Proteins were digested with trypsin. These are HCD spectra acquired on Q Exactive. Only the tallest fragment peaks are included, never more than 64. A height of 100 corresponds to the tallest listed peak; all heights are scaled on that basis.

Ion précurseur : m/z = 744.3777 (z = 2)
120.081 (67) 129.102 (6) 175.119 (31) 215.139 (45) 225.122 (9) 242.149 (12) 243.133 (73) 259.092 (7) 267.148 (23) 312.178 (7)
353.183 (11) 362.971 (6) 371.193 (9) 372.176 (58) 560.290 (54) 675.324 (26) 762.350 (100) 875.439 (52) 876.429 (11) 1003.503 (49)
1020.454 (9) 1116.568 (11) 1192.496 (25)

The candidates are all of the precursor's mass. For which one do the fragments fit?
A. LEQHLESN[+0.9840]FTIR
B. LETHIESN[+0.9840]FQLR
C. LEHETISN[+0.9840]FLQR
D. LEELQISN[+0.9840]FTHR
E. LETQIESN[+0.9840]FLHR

Answer: D

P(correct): 0.99
Identified fragments:
ion	m/z
imm(F)	120.08
y1	175.12
a2	215.14
b2-H2O	225.12
int LQ	242.15
b2	243.13
int EE	259.09
y2	312.18
int ELQ-H2O	353.18
int ELQ	371.19
b3	372.18
y4	560.29
y5	675.32
y6	762.35
y7	875.44
y8	1003.50
y9	1116.57